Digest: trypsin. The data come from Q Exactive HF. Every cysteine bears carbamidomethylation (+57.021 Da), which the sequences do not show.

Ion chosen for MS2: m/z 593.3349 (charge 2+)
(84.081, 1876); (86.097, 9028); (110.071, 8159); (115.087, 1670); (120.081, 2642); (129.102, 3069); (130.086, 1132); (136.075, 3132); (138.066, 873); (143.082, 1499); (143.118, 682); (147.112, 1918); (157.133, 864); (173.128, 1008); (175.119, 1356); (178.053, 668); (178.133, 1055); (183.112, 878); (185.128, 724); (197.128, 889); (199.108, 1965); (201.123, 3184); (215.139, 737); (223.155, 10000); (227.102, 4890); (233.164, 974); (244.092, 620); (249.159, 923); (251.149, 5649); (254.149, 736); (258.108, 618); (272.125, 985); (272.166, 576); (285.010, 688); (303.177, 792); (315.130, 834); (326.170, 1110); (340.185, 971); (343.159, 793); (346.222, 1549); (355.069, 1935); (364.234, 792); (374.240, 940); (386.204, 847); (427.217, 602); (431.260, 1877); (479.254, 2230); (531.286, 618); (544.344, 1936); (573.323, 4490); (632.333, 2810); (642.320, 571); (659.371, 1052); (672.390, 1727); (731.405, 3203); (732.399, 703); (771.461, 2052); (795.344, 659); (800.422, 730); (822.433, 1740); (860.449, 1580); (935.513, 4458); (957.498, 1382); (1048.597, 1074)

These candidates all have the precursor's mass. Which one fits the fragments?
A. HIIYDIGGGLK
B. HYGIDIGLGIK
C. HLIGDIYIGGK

A, HIIYDIGGGLK.

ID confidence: 0.99
Assigned peaks: 84.081 = imm K-NH3, 86.097 = imm L/I, 110.071 = imm H, 129.102 = y1-H2O, 130.086 = y1-NH3, 136.075 = imm Y, 147.112 = y1, 223.155 = a2, 251.149 = b2, 343.159 = internal DIGG, 346.222 = b3-H2O, 364.234 = b3, 374.240 = y4, 431.260 = y5, 544.344 = y6, 642.320 = b5, 659.371 = y7, 822.433 = y8, 935.513 = y9, 1048.597 = y10
Further peaks fit a co-eluting peptide: AADGVVVPEISK (2+, m/z 592.83): 143.082 = b2, 258.108 = b3, 315.130 = b4, 573.323 = y5, 672.390 = y6, 771.461 = y7